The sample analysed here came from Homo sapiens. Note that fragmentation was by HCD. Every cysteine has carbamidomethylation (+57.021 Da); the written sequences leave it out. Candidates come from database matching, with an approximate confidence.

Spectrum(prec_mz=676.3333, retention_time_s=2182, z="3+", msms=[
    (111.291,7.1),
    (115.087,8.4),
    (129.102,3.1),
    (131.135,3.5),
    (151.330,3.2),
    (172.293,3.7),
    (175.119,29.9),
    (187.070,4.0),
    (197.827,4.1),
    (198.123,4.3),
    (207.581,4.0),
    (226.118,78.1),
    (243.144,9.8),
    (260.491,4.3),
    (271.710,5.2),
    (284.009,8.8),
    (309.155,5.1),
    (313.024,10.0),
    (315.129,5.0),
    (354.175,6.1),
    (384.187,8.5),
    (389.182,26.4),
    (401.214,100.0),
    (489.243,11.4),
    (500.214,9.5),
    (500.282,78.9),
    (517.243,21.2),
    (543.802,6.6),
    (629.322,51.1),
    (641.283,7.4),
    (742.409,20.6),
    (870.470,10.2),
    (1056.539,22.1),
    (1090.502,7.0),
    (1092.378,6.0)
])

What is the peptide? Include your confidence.
GAPQYPAGTQGEQLEVPER, 99%

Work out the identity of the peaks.
401.214: y3 | 500.282: y4 | 226.118: b3 | 629.322: y5 | 175.119: y1 | 389.182: int(PQY) | 1056.539: y9 | 517.243: b5 | 742.409: y6 | 489.243: a5 | 870.470: y7 | 500.214: b5-NH3 | 384.187: y3-NH3 | 354.175: b4 | 315.129: int(QGE) | 198.123: a3 | 187.070: int(GE)

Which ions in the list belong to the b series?
b3, b4 and b5.

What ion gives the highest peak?
Identity of m/z 401.214: y3 - the last 3 residues (PER), charge 1+.

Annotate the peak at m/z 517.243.
That's b5 at m/z 517.243, in other words the first 5 residues (GAPQY), charge 1+.